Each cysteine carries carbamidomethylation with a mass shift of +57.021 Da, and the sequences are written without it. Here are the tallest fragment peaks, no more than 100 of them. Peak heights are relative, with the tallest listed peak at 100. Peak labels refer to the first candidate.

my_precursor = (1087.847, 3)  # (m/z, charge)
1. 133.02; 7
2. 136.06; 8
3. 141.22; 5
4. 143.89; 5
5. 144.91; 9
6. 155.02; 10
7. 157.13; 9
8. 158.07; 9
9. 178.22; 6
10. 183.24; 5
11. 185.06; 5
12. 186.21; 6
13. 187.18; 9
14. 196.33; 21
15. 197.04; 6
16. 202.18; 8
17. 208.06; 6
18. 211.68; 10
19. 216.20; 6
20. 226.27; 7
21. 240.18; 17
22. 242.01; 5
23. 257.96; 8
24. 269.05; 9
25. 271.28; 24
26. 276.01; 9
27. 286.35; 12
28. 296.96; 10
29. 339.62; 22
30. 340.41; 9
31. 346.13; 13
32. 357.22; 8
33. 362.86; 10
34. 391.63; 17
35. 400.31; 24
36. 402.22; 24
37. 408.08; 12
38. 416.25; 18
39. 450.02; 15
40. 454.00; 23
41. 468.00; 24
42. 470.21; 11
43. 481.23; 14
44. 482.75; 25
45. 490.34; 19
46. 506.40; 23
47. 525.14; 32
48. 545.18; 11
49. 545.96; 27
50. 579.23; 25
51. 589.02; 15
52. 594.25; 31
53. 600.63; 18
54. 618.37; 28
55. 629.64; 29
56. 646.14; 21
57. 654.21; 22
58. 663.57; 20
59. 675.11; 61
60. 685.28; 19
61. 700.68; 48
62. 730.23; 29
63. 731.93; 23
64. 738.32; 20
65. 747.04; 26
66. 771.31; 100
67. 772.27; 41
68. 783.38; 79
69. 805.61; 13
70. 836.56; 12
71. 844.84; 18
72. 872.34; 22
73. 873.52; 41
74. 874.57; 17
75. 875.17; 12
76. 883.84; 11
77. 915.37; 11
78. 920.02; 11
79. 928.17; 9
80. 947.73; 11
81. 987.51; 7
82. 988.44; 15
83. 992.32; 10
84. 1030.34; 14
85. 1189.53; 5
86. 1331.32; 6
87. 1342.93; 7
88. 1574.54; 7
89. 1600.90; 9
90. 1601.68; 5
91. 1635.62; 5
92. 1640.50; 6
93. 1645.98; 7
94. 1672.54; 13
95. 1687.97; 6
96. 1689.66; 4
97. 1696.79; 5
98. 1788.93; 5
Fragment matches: 136.06 is Y immonium, 242.01 is b2, 402.22 is b3, 416.25 is y3, 545.18 is y4, 700.68 is y13²⁺, 738.32 is b12²⁺, 771.31 is y6, 772.27 is y6 M+1, 844.84 is y16²⁺, 872.34 is y7, 875.17 is b15²⁺, 987.51 is y8, 1189.53 is b9, 1574.54 is b13
Putative peptide: QICCHTYLLTNAVSSNGPSGNDTPEELRK
Chance of being right: 0.99
Modifications: only the fixed ones
Molecular formula: C135H217N41O49S2
Calculated mass: 3260.5190 Da
Share of listed intensity explained: 22%
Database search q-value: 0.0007
Observed mass: 3260.519 Da

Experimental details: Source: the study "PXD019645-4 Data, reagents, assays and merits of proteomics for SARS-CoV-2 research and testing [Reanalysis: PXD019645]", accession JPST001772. The protease used was trypsin. Data acquired on Orbitrap Fusion Lumos. The fragment scans are low resolution (about ±0.5 m/z).